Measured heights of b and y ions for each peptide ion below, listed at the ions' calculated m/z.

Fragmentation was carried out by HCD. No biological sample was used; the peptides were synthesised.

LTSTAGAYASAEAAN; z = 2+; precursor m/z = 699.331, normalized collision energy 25
```
133.061 : 100 "y1",
204.098 : 47 "y2",
602.314 : 30 "b7",
1123.527 : 25 "b12",
796.347 : 21 "y8",
633.284 : 20 "y7",
275.135 : 15 "y3",
836.415 : 14 "b9",
215.139 : 12 "b2",
1194.564 : 11 "b13"
```

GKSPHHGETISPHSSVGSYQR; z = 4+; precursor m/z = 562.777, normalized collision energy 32
```
688.328 : 100 "y19^3",
626.966 : 81 "y17^3",
883.427 : 73 "y8",
186.124 : 70 "b2",
610.294 : 63 "y5",
796.395 : 46 "y7",
559.273 : 46 "y10^2",
659.317 : 43 "y18^3",
802.887 : 41 "y15^2",
581.280 : 38 "y16^3",
871.416 : 37 "y16^2",
709.363 : 27 "y6",
273.156 : 21 "b3",
602.789 : 19 "y11^2",
507.267 : 17 "b5",
566.281 : 17 "b11^2",
455.893 : 16 "b13^3",
175.119 : 15 "y1",
510.746 : 12 "y9^2",
484.904 : 11 "b14^3",
513.915 : 11 "b15^3",
522.765 : 10 "b10^2",
553.273 : 10 "y4",
322.667 : 10 "b6^2",
1117.538 : 9 "y10",
848.414 : 9 "b17^2",
1020.486 : 9 "y9",
649.310 : 9 "b19^3",
614.807 : 8 "b12^2",
466.241 : 7 "y3"
```

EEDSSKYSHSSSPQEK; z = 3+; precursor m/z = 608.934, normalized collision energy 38
```
762.363 : 100 "y7",
501.267 : 99 "y4",
675.331 : 42 "y6",
147.113 : 42 "y1",
1149.517 : 29 "y10",
588.299 : 28 "y5",
276.155 : 28 "y2",
986.454 : 26 "y9",
726.342 : 24 "y13^2",
783.855 : 23 "y14^2",
259.092 : 21 "b2",
899.422 : 19 "y8",
639.310 : 18 "y11^2",
682.826 : 18 "y12^2",
450.215 : 13 "y8^2",
575.262 : 13 "y10^2",
711.294 : 11 "b13^2",
493.731 : 8 "y9^2",
404.214 : 7 "y3"
```

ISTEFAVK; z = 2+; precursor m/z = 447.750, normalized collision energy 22
```
781.409 : 100 "y7",
694.377 : 81 "y6",
201.123 : 45 "b2",
147.113 : 11 "y1",
593.329 : 10 "y5",
464.287 : 6 "y4",
347.692 : 5 "y6^2",
246.181 : 4 "y2",
431.214 : 4 "b4"
```

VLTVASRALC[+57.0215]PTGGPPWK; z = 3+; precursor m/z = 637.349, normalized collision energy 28
```
849.443 : 100 "y16^2",
749.385 : 39 "y14^2",
213.160 : 34 "b2",
798.919 : 22 "y15^2",
839.441 : 20 "y8",
713.867 : 11 "y13^2",
905.985 : 8 "y17^2",
420.224 : 8 "y8^2",
527.298 : 7 "y4",
314.207 : 7 "b3",
999.472 : 4 "y9",
641.341 : 4 "y6",
1071.598 : 4 "b10",
911.567 : 3 "b9",
798.483 : 3 "b8",
742.388 : 3 "y7",
584.319 : 3 "y5",
147.113 : 3 "y1",
670.351 : 2 "y12^2",
500.239 : 2 "y9^2",
333.192 : 1 "y2",
399.745 : 1 "b8^2",
430.245 : 1 "y3"
```

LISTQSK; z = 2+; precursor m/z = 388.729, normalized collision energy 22
```
550.283 : 100 "y5",
227.175 : 19 "b2",
663.367 : 12 "y6",
463.251 : 3 "y4",
234.145 : 2 "y2",
362.203 : 1 "y3",
147.113 : 1 "y1",
332.187 : 1 "y6^2",
314.207 : 1 "b3",
275.645 : 1 "y5^2"
```

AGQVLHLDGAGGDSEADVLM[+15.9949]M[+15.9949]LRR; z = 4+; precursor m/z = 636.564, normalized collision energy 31
```
791.372 : 100 "y14^2",
676.837 : 76 "y11^2",
692.326 : 69 "y19^3",
129.066 : 58 "b2",
824.737 : 58 "y23^3",
568.799 : 57 "y9^2",
855.401 : 57 "y16^2",
257.124 : 53 "b3",
912.914 : 52 "y17^2",
763.044 : 43 "y21^3",
969.456 : 34 "y18^2",
730.021 : 32 "y20^3",
734.350 : 31 "y12^2",
475.767 : 31 "y7^2",
762.861 : 30 "y13^2",
633.321 : 28 "y10^2",
891.468 : 21 "b9",
175.119 : 20 "y1",
533.281 : 19 "y8^2",
805.730 : 18 "y22^3",
606.336 : 17 "b6",
826.890 : 16 "y15^2",
356.193 : 16 "b4",
962.505 : 15 "b10",
834.447 : 15 "b8",
719.420 : 10 "b7",
1037.986 : 9 "y19^2",
426.233 : 7 "y6^2",
446.238 : 6 "b9^2",
417.727 : 5 "b8^2",
1019.527 : 5 "b11",
738.375 : 4 "y5",
510.267 : 4 "b11^2",
469.277 : 4 "b5",
481.756 : 4 "b10^2"
```

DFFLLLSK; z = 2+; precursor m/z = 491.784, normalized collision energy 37
```
234.145 : 100 "y2",
347.229 : 68 "y3",
460.313 : 52 "y4",
263.103 : 49 "b2",
720.465 : 48 "y6",
573.397 : 44 "y5",
147.113 : 25 "y1",
410.171 : 11 "b3",
523.255 : 2 "b4"
```

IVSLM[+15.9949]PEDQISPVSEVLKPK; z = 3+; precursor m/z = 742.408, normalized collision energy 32
```
833.457 : 100 "y15^2",
996.609 : 54 "y9",
300.192 : 48 "b3",
1083.641 : 45 "y10",
244.166 : 41 "y2",
800.488 : 24 "y7",
498.808 : 23 "y9^2",
906.974 : 22 "y16^2",
413.276 : 18 "b4",
372.261 : 18 "y3",
213.160 : 16 "b2",
542.324 : 15 "y10^2",
1196.725 : 12 "y11",
147.113 : 11 "y1",
485.345 : 10 "y4",
560.311 : 9 "b5",
1439.810 : 8 "y13",
899.556 : 8 "y8",
720.409 : 8 "y13^2",
963.516 : 8 "y17^2",
584.413 : 7 "y5",
1029.492 : 6 "b9",
1665.906 : 6 "y15",
1324.783 : 4 "y12",
786.407 : 3 "b7"
```

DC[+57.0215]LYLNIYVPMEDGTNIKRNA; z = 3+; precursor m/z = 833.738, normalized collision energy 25
```
673.330 : 100 "y12^2",
804.396 : 100 "y14^2",
917.959 : 89 "y16^2",
974.501 : 77 "y17^2",
276.065 : 76 "b2",
389.149 : 76 "b3",
1056.033 : 65 "y18^2",
552.212 : 37 "b4",
722.864 : 36 "y13^2",
860.938 : 33 "y15^2",
1345.653 : 31 "y12",
1112.575 : 23 "y19^2",
665.296 : 16 "b5",
892.423 : 14 "b7",
873.490 : 12 "y8",
779.339 : 6 "b6",
360.199 : 5 "y3",
437.249 : 3 "y8^2",
988.517 : 3 "y9",
1117.560 : 3 "y10",
715.421 : 2 "y6",
1444.721 : 2 "y13",
559.283 : 2 "y10^2",
488.294 : 1 "y4"
```

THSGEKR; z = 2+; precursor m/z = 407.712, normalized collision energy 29
```
576.310 : 100 "y5",
239.114 : 59 "b2",
357.188 : 39 "y6^2",
303.214 : 24 "y2",
175.119 : 18 "y1",
489.278 : 15 "y4",
512.210 : 4 "b5",
326.146 : 4 "b3",
713.369 : 1 "y6"
```